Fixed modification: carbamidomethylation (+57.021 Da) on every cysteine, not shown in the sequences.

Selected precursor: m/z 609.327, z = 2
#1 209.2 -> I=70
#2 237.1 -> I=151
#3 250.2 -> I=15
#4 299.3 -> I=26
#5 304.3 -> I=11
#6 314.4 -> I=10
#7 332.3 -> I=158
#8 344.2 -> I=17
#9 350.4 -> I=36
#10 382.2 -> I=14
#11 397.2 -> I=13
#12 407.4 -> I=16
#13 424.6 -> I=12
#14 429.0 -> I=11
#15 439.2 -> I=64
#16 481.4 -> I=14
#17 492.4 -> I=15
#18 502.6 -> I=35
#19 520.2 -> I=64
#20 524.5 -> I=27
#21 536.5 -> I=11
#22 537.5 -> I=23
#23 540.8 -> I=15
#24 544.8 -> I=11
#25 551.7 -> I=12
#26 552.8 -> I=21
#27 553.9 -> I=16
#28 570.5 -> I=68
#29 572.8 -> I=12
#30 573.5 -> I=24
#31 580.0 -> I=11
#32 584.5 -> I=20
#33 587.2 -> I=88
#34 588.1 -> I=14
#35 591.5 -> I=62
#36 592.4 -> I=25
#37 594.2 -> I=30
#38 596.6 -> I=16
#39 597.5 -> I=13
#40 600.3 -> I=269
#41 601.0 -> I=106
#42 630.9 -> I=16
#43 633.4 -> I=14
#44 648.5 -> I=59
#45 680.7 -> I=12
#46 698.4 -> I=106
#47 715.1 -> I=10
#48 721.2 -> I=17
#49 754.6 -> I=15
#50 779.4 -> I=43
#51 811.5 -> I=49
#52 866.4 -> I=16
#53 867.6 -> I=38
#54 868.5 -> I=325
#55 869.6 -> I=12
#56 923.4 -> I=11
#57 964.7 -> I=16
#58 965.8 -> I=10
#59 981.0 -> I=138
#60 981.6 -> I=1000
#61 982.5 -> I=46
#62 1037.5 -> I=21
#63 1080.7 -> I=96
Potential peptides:
1) HVIGLQMGSNR(+6) - near certain, 99%
Molecular formula: C44[13C]6H86N18O15S
Explained intensity: 67%
Backbone bonds with an ion: 8 of 10
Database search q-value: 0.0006
From protein: Transgelin (Tagln, P37804)
Location: 173-183
Species: Mus musculus
Measured neutral mass: 1216.639 Da
Order taken from the database: G8-N10
Assigned peaks: y4 at 439.2 | y6 at 698.4 | y7 at 811.5 | y8 at 868.5 | y9 at 981.6 | y10 at 1080.7 | b2 at 237.1 | b3 at 350.4 | b6 at 648.5 | b7 at 779.4 | b10 at 1037.5 | b3-H2O at 332.3 | a2 at 209.2 | parent-H2O++ at 600.3 | y8 M+1 at 869.6 | y9 M+1 at 982.5

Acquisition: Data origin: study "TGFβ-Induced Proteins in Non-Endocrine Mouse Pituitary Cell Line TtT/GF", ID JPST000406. This sample is of Mus musculus origin. Sample details: strain: TtT/GF; material: cultured cells; silac mix: vehicle (light) and TGFβ (heavy); fraction: fraction 22. The digesting enzyme was trypsin. MS instrument: LTQ Orbitrap. Fragment masses are of low resolution, good to about 0.5 m/z.